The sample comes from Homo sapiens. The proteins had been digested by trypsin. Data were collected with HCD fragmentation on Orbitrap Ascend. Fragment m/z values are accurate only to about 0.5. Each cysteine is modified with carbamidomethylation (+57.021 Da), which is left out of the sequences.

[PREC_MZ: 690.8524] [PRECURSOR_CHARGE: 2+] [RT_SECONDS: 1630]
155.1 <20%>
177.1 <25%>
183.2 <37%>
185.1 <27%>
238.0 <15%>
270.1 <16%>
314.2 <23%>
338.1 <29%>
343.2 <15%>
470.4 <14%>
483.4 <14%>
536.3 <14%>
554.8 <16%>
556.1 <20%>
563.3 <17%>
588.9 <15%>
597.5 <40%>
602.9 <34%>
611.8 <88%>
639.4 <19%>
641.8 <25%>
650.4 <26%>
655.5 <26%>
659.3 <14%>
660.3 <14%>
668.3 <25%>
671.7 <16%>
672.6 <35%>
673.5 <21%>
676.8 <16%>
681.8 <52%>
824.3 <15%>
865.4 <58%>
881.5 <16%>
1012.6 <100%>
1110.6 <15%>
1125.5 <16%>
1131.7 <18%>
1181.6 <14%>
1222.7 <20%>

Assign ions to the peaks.
y1 = 155.1, b3-H2O = 238.0, y2 = 270.1, y10^2+ = 563.3, y11-H2O^2+ = 602.9, y11^2+ = 611.8, y6 = 650.4, y12^2+ = 655.5, precursor-H2O^2+ = 681.8, y8 = 865.4, y9 = 1012.6, y10 = 1125.5, y11 = 1222.7

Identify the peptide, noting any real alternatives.
ASPLFSQHTAADK[+8.0142]
Probability correct: 0.99
Competing matches: -

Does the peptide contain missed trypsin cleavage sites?
None were missed.